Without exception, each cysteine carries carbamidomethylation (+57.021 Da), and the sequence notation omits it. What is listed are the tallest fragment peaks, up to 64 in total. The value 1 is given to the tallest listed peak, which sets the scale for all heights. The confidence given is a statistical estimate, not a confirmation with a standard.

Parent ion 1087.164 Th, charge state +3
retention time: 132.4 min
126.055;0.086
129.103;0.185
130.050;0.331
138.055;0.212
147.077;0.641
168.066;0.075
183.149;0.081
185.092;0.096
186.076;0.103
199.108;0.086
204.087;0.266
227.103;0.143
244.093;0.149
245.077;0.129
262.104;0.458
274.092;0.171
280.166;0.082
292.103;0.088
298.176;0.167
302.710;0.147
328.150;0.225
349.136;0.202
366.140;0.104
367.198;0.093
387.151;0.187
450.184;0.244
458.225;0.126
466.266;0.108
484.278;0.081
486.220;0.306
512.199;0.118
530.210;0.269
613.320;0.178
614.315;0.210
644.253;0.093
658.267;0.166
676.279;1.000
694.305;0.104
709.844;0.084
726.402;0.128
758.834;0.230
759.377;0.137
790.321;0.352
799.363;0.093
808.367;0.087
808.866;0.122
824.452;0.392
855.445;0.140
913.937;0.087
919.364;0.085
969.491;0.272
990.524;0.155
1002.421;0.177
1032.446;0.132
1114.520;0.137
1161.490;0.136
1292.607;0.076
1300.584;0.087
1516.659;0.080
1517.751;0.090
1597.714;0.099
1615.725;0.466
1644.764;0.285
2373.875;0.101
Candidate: SPSDVKPLPS[+79.9663]PDTDVPLSSVEIENPETSDQ [0.99]
Elemental formula: C135H216N33O58P
Monoisotopic mass: 3258.4705 Da
Explained intensity: 75%
Neutral mass: 3258.470 Da
Stretches of unproven order: S1-P2, S3-D4, P7-L8, P9-D12, T13-D14, P16-V20, P25-E26
Interpreted peaks: 147.077: y1 +Q | 262.104: y2 +D | 349.136: y3 +S | 450.184: y4 +T | 676.279: y6 +PE | 790.321: y7 +N | 919.364: y8 +E | 1032.446: y9 +I | 1161.490: y10 +E | 1644.764: y15 | 185.092: b2 +SP | 387.151: b4 +SD | 486.220: b5 +V | 614.315: b6 +K | 824.452: b8 +PL | 1300.584: b12 | 1516.659: b14 +TD | 758.834: b14²⁺ | 1615.725: b15 +V | 808.367: b15²⁺ | 1114.520: b21²⁺ | 1292.607: b24²⁺ +IEN | 130.050: y1-NH3 | 244.093: y2-H2O | 245.077: y2-NH3 | 658.267: y6-H2O | 990.524: b10-H3PO4 | 709.844: b14-H3PO4²⁺ | 1517.751: b15-H3PO4 | 1597.714: b15-H2O | 759.377: b15-H3PO4²⁺ | 799.363: b15-H2O²⁺ | 458.225: a5 | 199.108: PE-CO internal | 227.103: PE internal | 280.166: PLS-H2O internal | 298.176: PLS internal | 328.150: PET internal | 484.278: PLSSV internal | 530.210: PETSD internal | 613.320: PLSSVE internal | 808.866: b15²⁺ iso1

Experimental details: The sample originates from Homo sapiens. Sample details: material: brain tissue, hippocampal formation; clinical group: Alzheimer's disease (Braak stage III-IV); extract: Fe(III)-IMAC phosphopeptide enrichment. The digesting enzyme was trypsin. These are HCD spectra acquired on Q Exactive HF.